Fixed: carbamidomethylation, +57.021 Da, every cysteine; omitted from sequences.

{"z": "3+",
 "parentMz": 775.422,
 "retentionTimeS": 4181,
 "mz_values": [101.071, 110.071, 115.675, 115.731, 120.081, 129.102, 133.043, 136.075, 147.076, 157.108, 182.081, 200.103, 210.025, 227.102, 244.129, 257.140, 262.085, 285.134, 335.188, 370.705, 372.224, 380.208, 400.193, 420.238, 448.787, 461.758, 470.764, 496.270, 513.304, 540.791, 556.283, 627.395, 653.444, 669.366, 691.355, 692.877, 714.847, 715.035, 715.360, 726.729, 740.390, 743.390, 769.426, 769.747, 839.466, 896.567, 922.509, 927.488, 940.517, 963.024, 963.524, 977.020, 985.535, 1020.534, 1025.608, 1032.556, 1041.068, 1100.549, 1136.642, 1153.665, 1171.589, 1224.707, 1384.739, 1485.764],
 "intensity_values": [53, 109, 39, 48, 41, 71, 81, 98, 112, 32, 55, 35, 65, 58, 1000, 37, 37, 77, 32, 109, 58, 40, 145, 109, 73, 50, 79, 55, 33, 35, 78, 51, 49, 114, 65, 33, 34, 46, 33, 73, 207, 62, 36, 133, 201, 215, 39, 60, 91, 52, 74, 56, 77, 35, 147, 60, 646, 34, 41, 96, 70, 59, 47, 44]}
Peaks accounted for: {"147.076": "y1", "244.129": "y2", "372.224": "y3", "627.395": "y5", "896.567": "y8", "448.787": "y8(2+)", "1025.608": "y9", "513.304": "y9(2+)", "1153.665": "y10", "1224.707": "y11", "1384.739": "y12", "692.877": "y12(2+)", "1485.764": "y13", "743.390": "y13(2+)", "963.024": "y18(2+)", "1020.534": "y19(2+)", "400.193": "b3", "556.283": "b5", "669.366": "b6", "335.188": "b6(2+)", "370.705": "b7(2+)", "839.466": "b8", "420.238": "b8(2+)", "940.517": "b9", "470.764": "b9(2+)", "1100.549": "b10", "1171.589": "b11", "714.847": "b13(2+)", "927.488": "b17(2+)", "977.020": "b18(2+)", "1041.068": "b19(2+)", "227.102": "y2-NH3", "1136.642": "y10-NH3", "922.509": "b9-H2O", "461.758": "b9-H2O(2+)", "1032.556": "b19-NH3(2+)", "769.426": "p-H2O(3+)", "769.747": "p-NH3(3+)", "200.103": "int. AQ", "262.085": "int. TC", "101.071": "Imm-Q", "133.043": "Imm-C(cam)", "963.524": "y18(2+) isotope"}
Top hit: RQDGVLAVTCAQEGVIRVKPQ
Probability: 0.99
Other contenders: none
PTMs: only the fixed ones; Matched intensity: 78%; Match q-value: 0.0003; From protein: Acyl-coenzyme A thioesterase 8 (ACOT8, O14734); Location: 293-313; Protein's organism: Homo sapiens; Observed mass: 2323.244 Da; Order not shown by the fragments: R1-Q2, G4-V5, G14-I16

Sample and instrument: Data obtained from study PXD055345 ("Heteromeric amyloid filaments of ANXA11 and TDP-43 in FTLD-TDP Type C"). Source organism: Homo sapiens. Sample details: material: prefrontal cortex, sarkosyl-insoluble filament extract; clinical group: FTLD-TDP type C; extract: sarkosyl-insoluble, chymotrypsin digest; fraction: 1. Protease used: chymotrypsin. Instrument = Q Exactive Plus; fragmentation = HCD.